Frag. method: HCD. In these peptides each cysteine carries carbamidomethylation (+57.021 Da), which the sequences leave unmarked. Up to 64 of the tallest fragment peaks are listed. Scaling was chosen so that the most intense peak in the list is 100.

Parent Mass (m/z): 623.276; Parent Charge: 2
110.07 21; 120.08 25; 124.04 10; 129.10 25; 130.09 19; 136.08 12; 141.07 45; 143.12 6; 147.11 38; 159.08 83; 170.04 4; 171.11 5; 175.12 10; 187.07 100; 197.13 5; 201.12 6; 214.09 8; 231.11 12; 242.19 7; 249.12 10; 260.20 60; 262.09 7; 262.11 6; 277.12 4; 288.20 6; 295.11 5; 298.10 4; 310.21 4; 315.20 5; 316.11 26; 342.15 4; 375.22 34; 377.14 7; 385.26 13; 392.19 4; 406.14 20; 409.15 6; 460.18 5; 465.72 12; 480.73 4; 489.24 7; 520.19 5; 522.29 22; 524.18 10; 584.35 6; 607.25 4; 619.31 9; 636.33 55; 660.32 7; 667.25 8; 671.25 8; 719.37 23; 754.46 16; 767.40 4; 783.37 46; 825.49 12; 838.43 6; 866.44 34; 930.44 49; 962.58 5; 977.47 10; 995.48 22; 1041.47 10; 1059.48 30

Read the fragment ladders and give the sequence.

The precursor's neutral mass is 1244.537 Da, given m/z 623.276 and charge 2+.

Series: y; read from: C-terminus; start: water plus a proton (19.018):
y1 147.11: +128.09 = K
y2 260.20: +113.09 = L/I
y3 375.22: +115.02 = D
y4 522.29: +147.07 = F
y5 636.33: +114.04 = N
y6 783.37: +147.04 = M(+15.99)
y7 930.44: +147.07 = F
y8 1059.48: +129.04 = E
From the last y ion up to MH+: 186.06 = maybe W, or A + D, or E + G; order not shown

b series | from N-terminus | start H+ (1.007):
b 187.07: +186.06 = maybe W, or A + D, or E + G; order not shown
b 316.11: +129.04 = E

Partial sequence: [gap 186.06]EFM[+15.9949]NFDLK. Each L may be isoleucine.

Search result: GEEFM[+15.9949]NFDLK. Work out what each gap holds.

- GE: calculated 186.064, observed 186.06
Calculated mass 1244.538 Da; observed 1244.537 Da.

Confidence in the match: secure, 99%
Labelled peaks:
120.08 → imm. F
129.10 → y1-H2O
130.09 → y1-NH3
147.11 → y1
159.08 → a2
187.07 → b2
242.19 → y2-H2O
249.12 → EF-CO internal
260.20 → y2
262.09 → M[+15.9949]N internal
277.12 → EF internal
295.11 → FM[+15.9949] internal
298.10 → b3-H2O
316.11 → b3
375.22 → y3
377.14 → NFD internal
392.19 → y6++
409.15 → FM[+15.9949]N internal
465.72 → y7++
522.29 → y4
524.18 → M[+15.9949]NFD internal
619.31 → y5-NH3
636.33 → y5
719.37 → y6-CH4SO
783.37 → y6
866.44 → y7-CH4SO
930.44 → y7
995.48 → y8-CH4SO
1041.47 → y8-H2O
1059.48 → y8